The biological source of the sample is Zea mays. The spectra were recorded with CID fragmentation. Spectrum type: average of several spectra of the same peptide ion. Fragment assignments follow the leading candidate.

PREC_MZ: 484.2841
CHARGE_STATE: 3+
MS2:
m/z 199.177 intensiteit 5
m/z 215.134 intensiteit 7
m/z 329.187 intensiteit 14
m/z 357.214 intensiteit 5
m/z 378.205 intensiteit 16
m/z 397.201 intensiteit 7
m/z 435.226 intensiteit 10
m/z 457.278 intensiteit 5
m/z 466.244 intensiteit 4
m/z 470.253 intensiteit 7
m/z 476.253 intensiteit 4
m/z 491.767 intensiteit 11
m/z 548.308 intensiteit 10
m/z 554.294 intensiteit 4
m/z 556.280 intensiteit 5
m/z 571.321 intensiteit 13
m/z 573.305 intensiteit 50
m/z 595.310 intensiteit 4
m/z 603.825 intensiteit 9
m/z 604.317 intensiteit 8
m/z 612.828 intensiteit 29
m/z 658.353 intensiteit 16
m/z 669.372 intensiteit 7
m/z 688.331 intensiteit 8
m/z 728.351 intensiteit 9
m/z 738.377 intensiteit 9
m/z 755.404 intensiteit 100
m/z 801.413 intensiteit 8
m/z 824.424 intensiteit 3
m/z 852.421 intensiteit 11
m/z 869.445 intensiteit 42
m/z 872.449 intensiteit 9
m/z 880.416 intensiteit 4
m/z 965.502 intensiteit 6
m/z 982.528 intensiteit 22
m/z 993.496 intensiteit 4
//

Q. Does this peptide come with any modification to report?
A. Modifications to report: none.

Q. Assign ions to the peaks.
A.
ion	m/z
y3 +PGR	329.187
y4 +K	457.278
y5 +N	571.321
y6 +S	658.353
y7 +P	755.404
y7 2+	378.205
y8 +N	869.445
y8 2+	435.226
y9 +L	982.528
y9 2+	491.767
y10 2+ +I	548.308
y11 2+ +E	612.828
y12 2+ +I	669.372
y5-NH3	554.294
y7-NH3	738.377
y8-NH3	852.421
y9-NH3	965.502
y11-H2O 2+	603.825
y11-NH3 2+	604.317
a2	199.177
int(EILN)	470.253

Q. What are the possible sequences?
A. LIEILNPSNKPGR
Estimated confidence: very strong, 99%
Other possibilities: none